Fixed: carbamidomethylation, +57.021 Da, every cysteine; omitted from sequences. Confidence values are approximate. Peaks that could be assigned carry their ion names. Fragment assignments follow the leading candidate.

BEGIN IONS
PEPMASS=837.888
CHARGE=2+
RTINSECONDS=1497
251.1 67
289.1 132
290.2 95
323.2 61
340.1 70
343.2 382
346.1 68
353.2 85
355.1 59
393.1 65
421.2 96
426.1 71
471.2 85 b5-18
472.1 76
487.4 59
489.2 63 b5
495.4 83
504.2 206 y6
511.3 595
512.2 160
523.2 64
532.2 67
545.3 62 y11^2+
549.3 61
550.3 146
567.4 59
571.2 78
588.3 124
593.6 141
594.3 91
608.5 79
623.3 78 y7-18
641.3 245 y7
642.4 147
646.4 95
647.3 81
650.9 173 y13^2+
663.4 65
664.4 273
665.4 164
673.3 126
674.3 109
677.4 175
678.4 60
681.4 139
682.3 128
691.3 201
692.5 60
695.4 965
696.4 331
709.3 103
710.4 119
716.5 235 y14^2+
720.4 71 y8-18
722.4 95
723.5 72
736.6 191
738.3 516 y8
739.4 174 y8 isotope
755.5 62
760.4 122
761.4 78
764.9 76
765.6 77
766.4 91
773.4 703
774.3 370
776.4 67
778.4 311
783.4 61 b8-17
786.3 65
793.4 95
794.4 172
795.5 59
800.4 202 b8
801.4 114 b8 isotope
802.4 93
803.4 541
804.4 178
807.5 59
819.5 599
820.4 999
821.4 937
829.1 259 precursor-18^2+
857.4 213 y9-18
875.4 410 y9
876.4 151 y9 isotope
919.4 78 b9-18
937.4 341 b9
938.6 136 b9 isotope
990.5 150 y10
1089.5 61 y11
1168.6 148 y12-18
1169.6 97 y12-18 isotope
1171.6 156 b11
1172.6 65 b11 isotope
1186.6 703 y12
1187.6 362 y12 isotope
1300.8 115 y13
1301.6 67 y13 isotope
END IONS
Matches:
1) GSVMNPVDHPHGGGEGK	0.99
Mods: none
Calculated mass: 1673.7580 Da
Intensity explained: 32%
Backbone bonds with an ion: 9 of 16
Source protein: Large ribosomal subunit protein uL2 (rplB, A0A7W0C0G5)
Location: 222-238
Measured neutral mass: 1673.761 Da
Order not fixed by the main ion series: G1-V3, G12-K17

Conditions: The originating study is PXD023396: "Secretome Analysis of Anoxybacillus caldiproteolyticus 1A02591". Origin (species): Thermaerobacillus caldiproteolyticus. Conditions of this sample: strain: 1A02591; material: culture supernatant (secretome); medium: casein medium (0.3% casein, 0.2% yeast extract, artificial seawater, pH 7.5); time: 12 h growth at 55°C; extract: TCA/acetone precipitated proteins, trypsin digest; genome: JAEILW000000000. For digestion, trypsin was used. Acquired on LTQ Orbitrap Elite with CID. Fragments were measured at unit resolution, so match them within 0.5 m/z.